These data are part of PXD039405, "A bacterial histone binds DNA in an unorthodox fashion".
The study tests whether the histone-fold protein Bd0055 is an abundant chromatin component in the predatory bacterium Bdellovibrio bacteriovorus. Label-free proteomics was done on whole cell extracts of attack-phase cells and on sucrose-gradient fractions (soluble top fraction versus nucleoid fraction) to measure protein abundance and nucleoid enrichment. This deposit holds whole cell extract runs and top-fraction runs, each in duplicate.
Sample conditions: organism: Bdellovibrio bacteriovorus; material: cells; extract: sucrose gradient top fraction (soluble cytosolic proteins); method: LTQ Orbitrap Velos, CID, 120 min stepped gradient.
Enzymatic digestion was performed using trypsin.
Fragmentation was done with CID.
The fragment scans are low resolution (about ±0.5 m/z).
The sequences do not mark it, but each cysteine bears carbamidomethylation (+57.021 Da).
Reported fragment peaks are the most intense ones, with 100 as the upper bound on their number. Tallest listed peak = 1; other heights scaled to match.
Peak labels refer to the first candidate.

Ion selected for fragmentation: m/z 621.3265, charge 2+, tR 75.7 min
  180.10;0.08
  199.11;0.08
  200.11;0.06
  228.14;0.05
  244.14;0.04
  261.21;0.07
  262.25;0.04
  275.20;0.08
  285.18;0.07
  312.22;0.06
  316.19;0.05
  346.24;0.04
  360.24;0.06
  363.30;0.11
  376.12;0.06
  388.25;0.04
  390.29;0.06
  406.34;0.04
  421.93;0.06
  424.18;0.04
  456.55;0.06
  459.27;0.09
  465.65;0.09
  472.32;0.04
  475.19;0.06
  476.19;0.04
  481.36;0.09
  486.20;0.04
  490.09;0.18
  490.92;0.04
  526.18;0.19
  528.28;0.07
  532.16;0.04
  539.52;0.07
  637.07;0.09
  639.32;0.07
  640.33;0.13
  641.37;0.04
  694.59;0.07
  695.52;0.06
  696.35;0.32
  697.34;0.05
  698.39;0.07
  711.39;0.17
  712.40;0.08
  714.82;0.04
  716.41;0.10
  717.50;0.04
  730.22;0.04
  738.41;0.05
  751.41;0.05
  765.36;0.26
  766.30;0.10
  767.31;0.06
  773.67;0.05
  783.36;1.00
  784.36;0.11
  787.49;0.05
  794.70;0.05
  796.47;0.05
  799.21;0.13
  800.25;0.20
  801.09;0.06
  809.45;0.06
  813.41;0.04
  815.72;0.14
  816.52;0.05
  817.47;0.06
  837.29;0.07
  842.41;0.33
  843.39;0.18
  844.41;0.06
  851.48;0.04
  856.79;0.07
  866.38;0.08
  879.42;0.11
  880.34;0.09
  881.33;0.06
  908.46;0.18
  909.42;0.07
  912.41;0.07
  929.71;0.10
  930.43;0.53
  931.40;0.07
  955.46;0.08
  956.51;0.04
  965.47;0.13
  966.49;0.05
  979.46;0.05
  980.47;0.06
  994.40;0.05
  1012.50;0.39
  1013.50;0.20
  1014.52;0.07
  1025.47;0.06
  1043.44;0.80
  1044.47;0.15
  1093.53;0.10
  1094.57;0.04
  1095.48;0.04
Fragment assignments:
- b2, 199.11
- y2-18, 244.14
- b3, 312.22
- y3, 363.30
- b4, 459.27
- y8^2+, 465.65
- y4, 526.18
- b5-18, 528.28
- y5, 639.32
- y6, 696.35
- y6 isotope, 697.34
- b7-18, 698.39
- b7, 716.41
- b7 isotope, 717.50
- y7-18, 765.36
- y7, 783.36
- y7 isotope, 784.36
- a8, 851.48
- b8, 879.42
- y8-18, 912.41
- y8, 930.43
- y8 isotope, 931.40
- b9, 980.47
- y9-18, 1025.47
- y9, 1043.44
- y9 isotope, 1044.47
- b10, 1095.48
Proposed sequence: VVLM(+15.99)SGIYTDK
Probability: 99%
Modified residues: oxidation on M4
Calculated monoisotopic mass: 1240.6373 Da
Precursor mass error: +0.9 ppm
Intensity explained: 44%
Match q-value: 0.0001
Residues the ladder does not order: none